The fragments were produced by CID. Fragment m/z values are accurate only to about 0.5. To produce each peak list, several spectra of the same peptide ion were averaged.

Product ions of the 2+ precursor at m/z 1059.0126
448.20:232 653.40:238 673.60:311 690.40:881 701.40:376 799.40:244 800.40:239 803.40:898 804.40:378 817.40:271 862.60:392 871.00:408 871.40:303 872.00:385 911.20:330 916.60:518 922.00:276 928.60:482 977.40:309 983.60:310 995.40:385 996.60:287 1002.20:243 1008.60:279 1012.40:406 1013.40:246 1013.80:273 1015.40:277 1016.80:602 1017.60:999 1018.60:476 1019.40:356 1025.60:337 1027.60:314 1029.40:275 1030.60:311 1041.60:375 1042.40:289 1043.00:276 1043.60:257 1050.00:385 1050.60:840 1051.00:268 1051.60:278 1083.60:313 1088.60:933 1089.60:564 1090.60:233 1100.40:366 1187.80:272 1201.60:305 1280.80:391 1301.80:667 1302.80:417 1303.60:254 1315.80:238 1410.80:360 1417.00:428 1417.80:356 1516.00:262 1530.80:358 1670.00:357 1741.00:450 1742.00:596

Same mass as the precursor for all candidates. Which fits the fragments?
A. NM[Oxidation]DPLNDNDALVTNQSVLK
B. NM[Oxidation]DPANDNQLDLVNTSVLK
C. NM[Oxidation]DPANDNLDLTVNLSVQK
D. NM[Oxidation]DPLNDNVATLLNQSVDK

Choice D, NM[Oxidation]DPLNDNVATLLNQSVDK.

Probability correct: 99%
Assignments: {"1017.60": "y9", "1088.60": "y10", "803.40": "y7", "690.40": "y6", "1301.80": "y12", "1742.00": "y16+i", "1089.60": "y10+i", "916.60": "y8", "928.60": "y17^2", "1018.60": "y9+i", "1741.00": "y16", "1417.00": "y13", "1302.80": "y12+i", "871.00": "y16^2", "1050.00": "p-H2O^2", "804.40": "y7+i", "701.40": "b6", "1100.40": "b10", "1530.80": "y14", "1670.00": "b15", "1417.80": "y13+i", "1201.60": "b11", "1029.40": "b9", "1187.80": "y11", "799.40": "b7-NH3", "1002.20": "y18^2", "448.20": "y4"}